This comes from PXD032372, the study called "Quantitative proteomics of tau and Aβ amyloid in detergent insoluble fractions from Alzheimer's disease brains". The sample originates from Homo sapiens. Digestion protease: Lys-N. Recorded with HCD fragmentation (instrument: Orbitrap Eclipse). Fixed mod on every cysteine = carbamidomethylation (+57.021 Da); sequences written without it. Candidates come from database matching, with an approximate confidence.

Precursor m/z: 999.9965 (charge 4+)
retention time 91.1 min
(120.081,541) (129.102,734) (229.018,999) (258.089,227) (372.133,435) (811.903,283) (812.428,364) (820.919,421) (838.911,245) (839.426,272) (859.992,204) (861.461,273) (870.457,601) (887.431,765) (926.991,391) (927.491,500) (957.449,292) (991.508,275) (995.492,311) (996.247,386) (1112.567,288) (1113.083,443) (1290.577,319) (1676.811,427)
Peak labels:
m/z 887.431: y15^2+
m/z 870.457: b16^2+
m/z 927.491: b17^2+ M+1
m/z 372.133: int PCN
m/z 1676.811: y14
m/z 820.919: b15^2+
m/z 926.991: b17^2+
m/z 995.492: parent-H2O^4+
m/z 1112.567: b20^2+
m/z 811.903: b15-H2O^2+
m/z 861.461: b16-H2O^2+
m/z 838.911: y14^2+
m/z 258.089: int PC
Putative peptide: KETVKPVEVEEGESVVLPCNPPPSAEPLRIYWM(+15.99)NS, toss-up